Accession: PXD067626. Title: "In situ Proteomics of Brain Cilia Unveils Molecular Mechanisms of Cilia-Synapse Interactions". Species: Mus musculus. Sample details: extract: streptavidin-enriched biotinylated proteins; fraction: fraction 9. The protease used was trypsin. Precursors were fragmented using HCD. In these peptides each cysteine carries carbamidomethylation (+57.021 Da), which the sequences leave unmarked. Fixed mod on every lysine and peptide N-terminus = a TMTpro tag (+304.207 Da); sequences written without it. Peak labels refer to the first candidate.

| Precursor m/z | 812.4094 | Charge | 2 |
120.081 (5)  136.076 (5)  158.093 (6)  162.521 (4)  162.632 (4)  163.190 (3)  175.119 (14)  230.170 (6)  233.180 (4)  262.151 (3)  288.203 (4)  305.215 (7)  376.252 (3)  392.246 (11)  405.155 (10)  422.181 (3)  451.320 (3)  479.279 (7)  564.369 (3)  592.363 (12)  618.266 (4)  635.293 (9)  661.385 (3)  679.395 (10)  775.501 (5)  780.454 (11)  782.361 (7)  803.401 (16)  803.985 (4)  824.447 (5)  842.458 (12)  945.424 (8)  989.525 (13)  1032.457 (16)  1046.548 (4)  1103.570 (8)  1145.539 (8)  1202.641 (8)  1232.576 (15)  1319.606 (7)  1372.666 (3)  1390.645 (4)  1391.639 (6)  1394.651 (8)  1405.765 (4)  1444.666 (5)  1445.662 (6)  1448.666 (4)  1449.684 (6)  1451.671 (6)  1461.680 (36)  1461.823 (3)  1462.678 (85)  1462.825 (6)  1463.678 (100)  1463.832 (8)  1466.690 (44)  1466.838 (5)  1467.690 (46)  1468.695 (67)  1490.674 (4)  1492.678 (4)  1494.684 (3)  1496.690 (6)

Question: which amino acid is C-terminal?
R (arginine).

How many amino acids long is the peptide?
12 residues long.

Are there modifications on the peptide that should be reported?
No, there is none to report.

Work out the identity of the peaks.
y1 175.119
y2 262.151
y3 422.181
y6 635.293
y7 782.361
y8 945.424
y9 1032.457
y10 1145.539
y11 1232.576
b1 392.246
b2 479.279
b3 592.363
b4 679.395
b5 842.458
b6 989.525
b7 1046.548
b8 1103.570
b9 1202.641
y1-NH3 158.093
y3-NH3 405.155
y6-NH3 618.266
b4-H2O 661.385
b5-H2O 824.447
a3 564.369
prec-H2O²⁺ 803.401
immonium F 120.081
immonium Y 136.076
cleaved tag 305.215

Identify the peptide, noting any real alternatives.
SSLSYFGGVCSR, confident, 99%